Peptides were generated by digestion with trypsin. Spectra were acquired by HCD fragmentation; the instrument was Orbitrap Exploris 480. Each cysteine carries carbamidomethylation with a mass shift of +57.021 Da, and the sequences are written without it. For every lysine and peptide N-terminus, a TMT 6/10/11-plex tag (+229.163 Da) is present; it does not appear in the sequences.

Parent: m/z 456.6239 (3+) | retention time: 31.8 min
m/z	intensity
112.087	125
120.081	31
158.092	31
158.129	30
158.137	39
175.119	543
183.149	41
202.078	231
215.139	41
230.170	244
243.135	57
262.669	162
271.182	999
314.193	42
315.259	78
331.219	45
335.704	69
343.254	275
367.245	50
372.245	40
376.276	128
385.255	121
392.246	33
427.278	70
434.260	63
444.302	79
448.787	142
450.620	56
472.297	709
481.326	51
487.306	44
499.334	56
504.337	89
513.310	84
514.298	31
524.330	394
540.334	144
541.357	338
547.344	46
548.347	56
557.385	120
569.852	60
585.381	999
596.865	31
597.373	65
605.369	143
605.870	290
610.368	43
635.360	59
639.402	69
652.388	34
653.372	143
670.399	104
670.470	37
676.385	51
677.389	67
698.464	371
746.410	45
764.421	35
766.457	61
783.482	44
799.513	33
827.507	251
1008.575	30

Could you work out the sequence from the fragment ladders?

The precursor sits at m/z 456.6239 with charge 3+, so the neutral mass is 1366.850 Da.

y series, read from the C-terminus, starting from water plus a proton (19.018):
y1 175.119: +156.101 = R
y2 331.219: +156.100 = R
y3 444.302: +113.083 = L/I
y4 541.357: +97.055 = P
y5 670.399: +129.042 = E
y6 783.482: +113.083 = L/I
From the last y ion to the whole peptide (MH+): 584.38 = a stretch of undetermined residues

b-ion ladder, read starting at the N-terminus, from a single proton (1.007):
b1 343.254: +342.247 = L/I with the terminal +229.16
b2 472.297: +129.043 = E
b3 585.381: +113.084 = L/I
b4 698.464: +113.083 = L/I
b5 827.507: +129.043 = E

This spectrum was matched to IELIEPIRR, which has a computed mass of 1366.850 Da. Caveat: nothing in these steps tells L from I.

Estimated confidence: 0.99
Peak assignments: 112.087 (imm. R-17), 158.092 (y(1)-17), 175.119 (y(1)), 215.139 (internal EL-28), 230.170 (tag ion), 243.135 (internal EL), 262.669 (y(4)-17(2+)), 271.182 (y(4)(2+)), 314.193 (y(2)-17), 315.259 (a(1)), 331.219 (y(2)), 335.704 (y(5)(2+)), 343.254 (b(1)), 367.245 (internal PIR), 392.246 (y(6)(2+)), 427.278 (y(3)-17), 444.302 (y(3)), 448.787 (y(7)(2+)), 450.620 (precursor-18(3+)), 472.297 (b(2)), 513.310 (y(8)(2+)), 524.330 (y(4)-17), 541.357 (y(4)), 557.385 (a(3)), 585.381 (b(3)), 597.373 (b(8)(2+)), 652.388 (y(5)-18), 653.372 (y(5)-17), 670.399 (y(5)), 670.470 (a(4)), 698.464 (b(4)), 766.457 (y(6)-17), 783.482 (y(6)), 799.513 (a(5)), 827.507 (b(5)), 1008.575 (y(8)-17)